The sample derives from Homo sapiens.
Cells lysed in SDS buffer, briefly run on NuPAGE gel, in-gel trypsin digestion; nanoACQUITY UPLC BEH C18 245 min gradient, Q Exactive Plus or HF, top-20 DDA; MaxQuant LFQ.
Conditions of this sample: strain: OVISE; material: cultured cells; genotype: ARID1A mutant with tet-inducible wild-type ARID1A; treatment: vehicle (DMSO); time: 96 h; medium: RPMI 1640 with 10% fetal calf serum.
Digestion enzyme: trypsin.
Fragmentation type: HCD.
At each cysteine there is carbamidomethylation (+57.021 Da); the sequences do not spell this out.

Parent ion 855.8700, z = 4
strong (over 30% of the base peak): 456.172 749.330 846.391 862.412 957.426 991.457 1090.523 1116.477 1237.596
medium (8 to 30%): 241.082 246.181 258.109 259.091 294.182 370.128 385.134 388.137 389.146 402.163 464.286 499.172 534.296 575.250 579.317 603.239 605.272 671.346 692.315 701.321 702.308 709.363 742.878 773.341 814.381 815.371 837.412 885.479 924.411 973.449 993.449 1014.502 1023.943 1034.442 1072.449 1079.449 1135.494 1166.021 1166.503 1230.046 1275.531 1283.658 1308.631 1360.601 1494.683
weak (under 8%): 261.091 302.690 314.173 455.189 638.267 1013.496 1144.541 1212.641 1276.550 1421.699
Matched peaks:
y(8) 957.426
y(19)++ 1116.477
y(6) 773.341
internal-EEE-H2O 370.128
y(17)++ 1023.943
y(20)++ 1166.021
y(9) 1072.449
internal-EEE 388.137
y(18)-NH3++ 1079.449
y(10)++ 605.272
y(21)++ 1230.046
b(3) 314.173
Proposed sequence: ALEEEEMEQVGQAEHLEEEHDPSPEEQDR selected as M+1 - 90%
PTMs: none | Molecular formula: C139H211N39O60S | Cleavages seen: 9 of 28 | Protein: Golgi integral membrane protein 4 (GOLIM4, O00461) | Location: 342-370